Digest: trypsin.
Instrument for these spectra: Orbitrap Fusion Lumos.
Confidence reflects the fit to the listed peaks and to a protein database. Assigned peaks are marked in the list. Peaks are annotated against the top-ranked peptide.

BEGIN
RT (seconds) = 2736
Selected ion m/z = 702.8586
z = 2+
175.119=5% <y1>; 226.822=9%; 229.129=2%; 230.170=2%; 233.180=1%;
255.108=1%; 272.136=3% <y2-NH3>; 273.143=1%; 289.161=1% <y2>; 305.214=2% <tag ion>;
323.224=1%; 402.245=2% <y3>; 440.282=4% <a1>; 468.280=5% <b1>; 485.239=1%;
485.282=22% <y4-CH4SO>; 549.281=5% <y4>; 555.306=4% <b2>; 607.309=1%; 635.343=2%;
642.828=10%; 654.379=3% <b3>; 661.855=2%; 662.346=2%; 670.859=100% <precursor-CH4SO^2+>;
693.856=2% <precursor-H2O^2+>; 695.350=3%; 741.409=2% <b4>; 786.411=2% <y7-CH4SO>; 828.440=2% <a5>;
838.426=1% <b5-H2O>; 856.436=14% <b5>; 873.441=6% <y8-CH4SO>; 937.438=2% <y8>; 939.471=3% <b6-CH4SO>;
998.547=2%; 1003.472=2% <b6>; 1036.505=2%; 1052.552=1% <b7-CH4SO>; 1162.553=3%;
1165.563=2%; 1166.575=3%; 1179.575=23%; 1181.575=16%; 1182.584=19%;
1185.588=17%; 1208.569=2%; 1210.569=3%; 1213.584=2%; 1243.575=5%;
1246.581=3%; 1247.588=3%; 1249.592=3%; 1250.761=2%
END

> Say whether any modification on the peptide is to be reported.
Yes. Modification(s): a TMTpro tag on the N-terminus and oxidation on M6.

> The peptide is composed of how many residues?
Residues: 9.

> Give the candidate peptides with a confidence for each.
[TMTpro]-YSVSDM[Oxidation]INR
P(correct): 99%